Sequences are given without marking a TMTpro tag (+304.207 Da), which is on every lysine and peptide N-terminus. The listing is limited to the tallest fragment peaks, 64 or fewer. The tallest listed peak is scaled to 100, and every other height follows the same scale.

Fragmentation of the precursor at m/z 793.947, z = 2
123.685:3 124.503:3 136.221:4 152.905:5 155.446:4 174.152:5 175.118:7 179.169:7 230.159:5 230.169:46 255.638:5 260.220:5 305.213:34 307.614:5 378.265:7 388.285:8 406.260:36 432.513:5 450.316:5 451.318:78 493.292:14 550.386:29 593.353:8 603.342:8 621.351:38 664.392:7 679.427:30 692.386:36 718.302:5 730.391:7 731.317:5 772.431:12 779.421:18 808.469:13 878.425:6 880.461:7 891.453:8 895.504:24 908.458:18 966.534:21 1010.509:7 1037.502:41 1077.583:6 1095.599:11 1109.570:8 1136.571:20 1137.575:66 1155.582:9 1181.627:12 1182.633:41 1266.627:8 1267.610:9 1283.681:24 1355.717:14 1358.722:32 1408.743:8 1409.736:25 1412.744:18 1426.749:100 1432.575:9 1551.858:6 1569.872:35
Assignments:
ion	m/z
y1	451.318
y2	550.386
y3	679.427
y4	808.469
y5	895.504
y6	966.534
y8	1181.627
b1	406.260
b2	493.292
b3	621.351
b4	692.386
b5	779.421
b6	908.458
b7	1037.502
b8	1136.571
b3-H2O	603.342
a1	378.265
a3	593.353
a4	664.392
a6	880.461
cleaved tag	305.213
Peptide: TSQASEEVK - confident, 99%
Modifications: only the fixed ones; Molecular formula: C55[13C]14H117N13[15N]4O24; Species: Mus musculus; Measured neutral mass: 1585.879 Da; Order not fixed by the main ion series: none

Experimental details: organism=Mus musculus. The sample: strain: C57BL/6J; genotype: wild type; mixed in run: ages 6, 15, 24 and 30 months. Peptides were produced with trypsin as the protease. Instrument of acquisition: Orbitrap Fusion Lumos.